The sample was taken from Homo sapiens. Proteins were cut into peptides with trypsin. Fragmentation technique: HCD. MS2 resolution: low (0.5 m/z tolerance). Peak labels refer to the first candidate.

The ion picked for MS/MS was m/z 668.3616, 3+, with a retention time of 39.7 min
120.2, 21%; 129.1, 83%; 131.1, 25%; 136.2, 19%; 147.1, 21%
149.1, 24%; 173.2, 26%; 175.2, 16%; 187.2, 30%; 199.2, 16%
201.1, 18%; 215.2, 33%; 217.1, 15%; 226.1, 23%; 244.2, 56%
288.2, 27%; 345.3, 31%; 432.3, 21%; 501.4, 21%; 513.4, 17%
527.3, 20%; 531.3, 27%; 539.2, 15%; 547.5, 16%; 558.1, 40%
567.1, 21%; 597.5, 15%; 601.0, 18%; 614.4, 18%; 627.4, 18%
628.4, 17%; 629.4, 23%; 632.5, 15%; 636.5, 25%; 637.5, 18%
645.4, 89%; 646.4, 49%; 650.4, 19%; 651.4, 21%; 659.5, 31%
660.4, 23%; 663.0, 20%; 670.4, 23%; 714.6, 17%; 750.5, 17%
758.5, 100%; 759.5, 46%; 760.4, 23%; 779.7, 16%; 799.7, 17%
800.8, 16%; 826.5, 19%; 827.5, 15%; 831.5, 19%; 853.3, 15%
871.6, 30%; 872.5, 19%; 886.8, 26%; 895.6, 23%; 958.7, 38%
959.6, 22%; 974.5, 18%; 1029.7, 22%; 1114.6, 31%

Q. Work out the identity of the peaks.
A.
- 147.1: y1
- 244.2: y2
- 345.3: y3
- 173.2: y3^2+
- 432.3: y4
- 531.3: y5
- 645.4: y6
- 871.6: y8
- 958.7: y9
- 1029.7: y10
- 215.2: b2
- 629.4: b6
- 974.5: b9
- 567.1: b11^2+
- 129.1: y1-H2O
- 627.4: y6-H2O
- 714.6: y14-H2O^2+
- 187.2: a2
- 614.4: b12-H2O^2+ or y12-H2O^2+
- 758.5: y7 or b7
- 646.4: y6 iso1
- 872.5: y8 iso1
- 959.6: y9 iso1

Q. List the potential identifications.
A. LTQSKAESEASLLNVSTPK
Match confidence: 99%

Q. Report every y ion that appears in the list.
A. y1, y2, y3, y4, y5, y6, y8, y9 and y10.

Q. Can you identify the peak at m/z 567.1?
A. For m/z 567.1, the assignment is b11^2+: the first 11 residues (LTQSKAESEAS), charge 2+.

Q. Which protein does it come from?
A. ATPase family AAA domain-containing protein 5 (ATAD5, Q96QE3), residues 574 to 592.

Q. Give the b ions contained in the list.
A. b2, b6, b9 and b11.